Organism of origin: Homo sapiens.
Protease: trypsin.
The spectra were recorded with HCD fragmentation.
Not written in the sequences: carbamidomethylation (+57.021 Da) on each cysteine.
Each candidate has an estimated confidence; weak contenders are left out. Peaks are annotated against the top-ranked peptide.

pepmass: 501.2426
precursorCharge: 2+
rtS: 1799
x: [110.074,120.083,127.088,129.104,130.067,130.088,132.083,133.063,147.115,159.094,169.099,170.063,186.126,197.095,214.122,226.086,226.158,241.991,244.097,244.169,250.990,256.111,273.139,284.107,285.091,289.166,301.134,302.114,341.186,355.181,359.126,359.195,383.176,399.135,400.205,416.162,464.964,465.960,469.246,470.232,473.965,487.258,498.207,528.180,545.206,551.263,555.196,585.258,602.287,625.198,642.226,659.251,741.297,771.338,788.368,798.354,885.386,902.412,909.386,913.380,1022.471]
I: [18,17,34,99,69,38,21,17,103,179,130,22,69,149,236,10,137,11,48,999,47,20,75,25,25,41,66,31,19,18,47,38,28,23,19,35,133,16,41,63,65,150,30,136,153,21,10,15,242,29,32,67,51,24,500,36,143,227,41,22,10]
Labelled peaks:
ion	m/z
y2	244.169
y6	788.368
y5	602.287
b2	214.122
y7	902.412
imm(W)	159.094
internal-WDQD	545.206
y4	487.258
b2-NH3	197.095
y7-NH3	885.386
y2-H2O	226.158
y1	147.115
y1-H2O	129.104
internal-NW-CO	273.139
a2	186.126
internal-NW	301.134
y4-NH3	470.232
b6-NH3	741.297
internal-DQ	244.097
internal-DQD	359.126
y4-H2O	469.246
y3	359.195
y1-NH3	130.088
internal-NWD	416.162
b4-NH3	498.207
b3-NH3	383.176
y6-NH3	771.338
b3	400.205
y3-H2O	341.186
y5-NH3	585.258
Rank 1: VNWDQDPK (confidence 99%)
PTMs: none
Formula: C44H64N12O15
Theoretical neutral mass: 1000.4614 Da
Precursor error: +9.2 ppm
Matched intensity: 77%
Protein's organism: Homo sapiens
Residues the ladder does not order: none